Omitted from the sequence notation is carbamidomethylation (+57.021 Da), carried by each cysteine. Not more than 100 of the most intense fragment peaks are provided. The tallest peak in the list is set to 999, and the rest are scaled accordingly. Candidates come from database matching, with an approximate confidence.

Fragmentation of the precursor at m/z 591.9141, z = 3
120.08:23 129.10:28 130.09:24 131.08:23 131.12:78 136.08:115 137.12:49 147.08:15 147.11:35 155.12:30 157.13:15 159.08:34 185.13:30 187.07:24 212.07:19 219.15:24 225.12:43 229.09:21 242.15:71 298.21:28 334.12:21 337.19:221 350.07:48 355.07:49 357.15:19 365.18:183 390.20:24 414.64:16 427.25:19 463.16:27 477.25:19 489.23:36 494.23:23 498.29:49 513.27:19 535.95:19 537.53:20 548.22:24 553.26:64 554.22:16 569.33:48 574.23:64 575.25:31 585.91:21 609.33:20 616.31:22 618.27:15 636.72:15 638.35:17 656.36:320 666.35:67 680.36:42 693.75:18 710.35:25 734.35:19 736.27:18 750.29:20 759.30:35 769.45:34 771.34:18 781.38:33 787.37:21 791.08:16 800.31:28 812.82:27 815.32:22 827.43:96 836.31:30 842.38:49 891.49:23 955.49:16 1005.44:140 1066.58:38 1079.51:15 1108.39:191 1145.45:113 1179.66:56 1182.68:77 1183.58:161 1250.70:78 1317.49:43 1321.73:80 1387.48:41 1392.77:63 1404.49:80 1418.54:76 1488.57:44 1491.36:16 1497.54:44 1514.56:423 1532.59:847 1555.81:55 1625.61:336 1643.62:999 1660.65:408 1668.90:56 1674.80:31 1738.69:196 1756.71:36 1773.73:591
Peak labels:
- y1 +K, 147.11
- y4 +GGE, 390.20
- y5 +Y, 553.26
- y6 +L, 666.35
- y7 +D, 781.38
- y11, 1317.49
- y12 +T, 1418.54
- y13 +N, 1532.59
- y14 +Q, 1660.65
- y14 3+, 554.22
- b2 +IQ, 242.15
- b9, 1108.39
- y1-H2O, 129.10
- y1-NH3, 130.09
- y14-NH3, 1643.62
- b2-NH3, 225.12
- p-H2O 3+, 585.91
- p, 1773.73
- internal TG-CO, 131.08
- internal TG, 159.08
- internal GE, 187.07
- Y immonium, 136.08
Interpretation: IQNTGDYYDLYGGEK + a calcium ion in place of two protons (+37.947 Da) (site open)
Confidence: strong
Measured neutral mass: 1772.720 Da

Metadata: In terms of species, the sample is from Homo sapiens. Sample conditions: strain: Jurkat T cells with heavy-labelled Raji B cells; material: PD-1-OST affinity-purified complexes from cell lysate; extract: Strep-Tactin affinity purification. Peptides were produced with trypsin as the protease. Source instrument: Orbitrap Fusion Lumos. Charge deconvolution was applied to those fragments whose charge was readable.